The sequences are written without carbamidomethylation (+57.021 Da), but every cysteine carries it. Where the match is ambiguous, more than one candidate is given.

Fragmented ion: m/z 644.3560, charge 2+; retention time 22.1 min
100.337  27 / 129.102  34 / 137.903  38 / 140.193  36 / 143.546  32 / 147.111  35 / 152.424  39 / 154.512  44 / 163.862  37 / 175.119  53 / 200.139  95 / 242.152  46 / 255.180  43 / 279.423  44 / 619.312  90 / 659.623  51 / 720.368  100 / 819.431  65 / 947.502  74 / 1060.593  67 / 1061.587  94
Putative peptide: QVLQVTPFAER (98%)
Modified residues: none; Bond coverage: 6 of 10; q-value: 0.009; Precursor neutral mass: 1286.697 Da; Order not shown by the fragments: Q1-V2, P7-E10
Fragment ions: 175.119 [y1], 200.139 [a2], 242.152 [internal LQ], 619.312 [y5], 720.368 [y6], 819.431 [y7], 947.502 [y8], 1060.593 [y9]

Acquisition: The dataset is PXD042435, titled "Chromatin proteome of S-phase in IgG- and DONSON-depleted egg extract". Sample organism: Xenopus laevis. The protease used was trypsin. MS used: Orbitrap Fusion Lumos.